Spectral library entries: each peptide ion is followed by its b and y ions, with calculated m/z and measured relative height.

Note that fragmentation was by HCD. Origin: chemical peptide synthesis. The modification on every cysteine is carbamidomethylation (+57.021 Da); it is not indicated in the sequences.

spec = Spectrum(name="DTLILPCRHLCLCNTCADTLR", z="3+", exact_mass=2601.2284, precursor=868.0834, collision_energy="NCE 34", mass_to_charge=np.array([175.119,217.082,330.166,389.251,443.250,504.278,575.315,735.345,836.393,895.416,950.436,975.432,1023.958,1080.500,1106.578,1110.467,1137.042,1193.584,1223.551,1383.581,1496.665,1633.724]), intensity=np.array([20,23,46,33,18,4,3,10,9,4,9,3,100,44,5,10,19,3,8,13,4,3]), label=["y1","b2","b3","y3","b4","y4","y5","y6","y7","y14^2","y8","y15^2","y16^2","y17^2","b9","y9","y18^2","y19^2","y10","y11","y12","y13"])

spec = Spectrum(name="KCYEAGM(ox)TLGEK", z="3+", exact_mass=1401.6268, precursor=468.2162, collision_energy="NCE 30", mass_to_charge=np.array([147.113,276.155,289.133,291.123,326.642,333.177,355.152,446.261,452.196,547.309,581.239,652.276,694.344,709.297,751.365,822.403]), intensity=np.array([49,7,9,7,5,100,7,64,29,97,69,18,28,70,32,8]), label=["y1","y2","b2","b4^2","b5^2","y3","b6^2","y4","b3","y5","b4","b5","y6","b6","y7","y8"])

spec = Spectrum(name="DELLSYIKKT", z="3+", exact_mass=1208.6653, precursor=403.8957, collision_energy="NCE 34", mass_to_charge=np.array([120.066,188.631,245.077,245.173,248.160,326.705,358.161,370.221,376.255,426.763,471.245,483.305,489.340,652.403,739.435,852.519]), intensity=np.array([29,1,100,4,47,25,8,74,57,70,1,13,28,20,61,11]), label=["y1","y3^2","b2","y4^2","y2","y5^2","b3","y6^2","y3","y7^2","b4","y8^2","y4","y5","y6","y7"])

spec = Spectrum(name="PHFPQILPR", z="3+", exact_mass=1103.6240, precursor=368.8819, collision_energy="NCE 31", mass_to_charge=np.array([136.589,175.119,193.132,235.119,240.124,272.172,304.153,382.187,385.256,498.340,607.299,626.398,720.383]), intensity=np.array([3,46,4,100,4,83,7,44,54,41,34,4,9]), label=["y2^2","y1","y3^2","b2","b4^2","y2","b5^2","b3","y3","y4","b5","y5","b6"])

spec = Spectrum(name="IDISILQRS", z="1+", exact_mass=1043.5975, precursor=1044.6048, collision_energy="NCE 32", mass_to_charge=np.array([229.118,262.151,342.202,429.234,503.294,542.318,655.403,703.410,816.494,939.562]), intensity=np.array([2,2,4,12,3,6,2,3,100,8]), label=["b2","y2","b3","b4","y4","b5","b6","y6","y7","b8"])